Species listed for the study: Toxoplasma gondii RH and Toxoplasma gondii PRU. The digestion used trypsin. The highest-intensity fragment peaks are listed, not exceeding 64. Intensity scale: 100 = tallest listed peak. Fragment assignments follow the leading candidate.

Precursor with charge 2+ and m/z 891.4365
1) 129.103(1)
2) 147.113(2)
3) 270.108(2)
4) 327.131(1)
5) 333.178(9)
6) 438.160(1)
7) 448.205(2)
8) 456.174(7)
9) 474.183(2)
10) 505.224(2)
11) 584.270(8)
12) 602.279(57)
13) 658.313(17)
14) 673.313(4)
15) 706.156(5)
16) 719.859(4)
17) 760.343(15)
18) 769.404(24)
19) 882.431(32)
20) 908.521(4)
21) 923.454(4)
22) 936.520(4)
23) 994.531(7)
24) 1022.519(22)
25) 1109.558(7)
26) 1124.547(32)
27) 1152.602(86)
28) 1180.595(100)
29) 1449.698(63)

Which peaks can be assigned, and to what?
y1-H2O 129.103
y1 147.113
internal PGD 270.108
internal PGDG 327.131
y3 333.178
y4 448.205
internal PGDGE 456.174
y5 505.224
y6-H2O 584.270
y6 602.279
b6 658.313
y7 673.313
y15^2 719.859
y8 760.343
y16^2 769.404
parent-H2O^2 882.431
b9 923.454
a10 994.531
b10 1022.519
b11 1109.558
y12 1124.547
a12 1152.602
b12 1180.595
b15 1449.698

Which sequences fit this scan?
#1 EDVSARPPAVSAPGDGEK (99%)

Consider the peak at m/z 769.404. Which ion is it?
m/z 769.404 is due to y16^2, that is, the last 16 residues (VSARPPAVSAPGDGEK), charge 2+.

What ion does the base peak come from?
That's b12 at m/z 1180.595, in other words the first 12 residues (EDVSARPPAVSA), charge 1+.